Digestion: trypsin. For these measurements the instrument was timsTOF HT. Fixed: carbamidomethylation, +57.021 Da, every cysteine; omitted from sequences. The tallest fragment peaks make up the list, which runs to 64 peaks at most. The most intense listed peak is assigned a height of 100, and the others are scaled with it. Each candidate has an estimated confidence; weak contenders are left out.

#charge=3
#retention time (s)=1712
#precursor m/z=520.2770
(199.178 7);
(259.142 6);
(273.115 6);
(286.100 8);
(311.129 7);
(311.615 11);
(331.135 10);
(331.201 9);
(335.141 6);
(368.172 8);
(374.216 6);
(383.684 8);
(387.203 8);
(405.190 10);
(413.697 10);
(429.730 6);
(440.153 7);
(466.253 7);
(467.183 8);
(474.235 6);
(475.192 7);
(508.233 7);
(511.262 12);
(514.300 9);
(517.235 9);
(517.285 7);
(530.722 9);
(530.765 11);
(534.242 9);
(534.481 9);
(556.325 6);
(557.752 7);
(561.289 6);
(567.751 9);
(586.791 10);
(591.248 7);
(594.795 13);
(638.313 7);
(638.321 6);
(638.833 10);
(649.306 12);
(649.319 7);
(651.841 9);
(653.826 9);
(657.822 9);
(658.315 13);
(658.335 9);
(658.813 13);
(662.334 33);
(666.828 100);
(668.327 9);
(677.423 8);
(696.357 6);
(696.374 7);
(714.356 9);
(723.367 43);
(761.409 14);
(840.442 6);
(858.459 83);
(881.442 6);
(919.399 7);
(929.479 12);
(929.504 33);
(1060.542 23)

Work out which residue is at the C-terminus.
Lysine, symbol K.

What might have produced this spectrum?
LIGSQMAPVKEEEK
Estimated probability: 0.99

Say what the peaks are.
199.18 [a(2)] | 405.19 [y(3)] | 429.73 [y(7)++] | 530.77 [y(9)++] | 534.24 [y(4)] | 594.80 [y(10)++] | 638.31 [y(11)++] | 657.82 [y(12)-H2O++] | 658.32 [y(12)-NH3++] | 658.81 [y(12)-NH3++ 13C] | 662.33 [y(5)] | 666.83 [y(12)++] | 714.36 [y(13)-H2O++] | 723.37 [y(13)++] | 761.41 [y(6)] | 840.44 [y(7)-H2O] | 858.46 [y(7)] | 929.50 [y(8)] | 1060.54 [y(9)]

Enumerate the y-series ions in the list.
y3, y4, y5, y6, y7, y8, y9, y10, y11, y12 and y13.

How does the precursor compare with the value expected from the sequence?
Taking 520.2764 as the calculated m/z, the error equals +1.2 ppm.

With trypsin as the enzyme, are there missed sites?
1 found, after K10.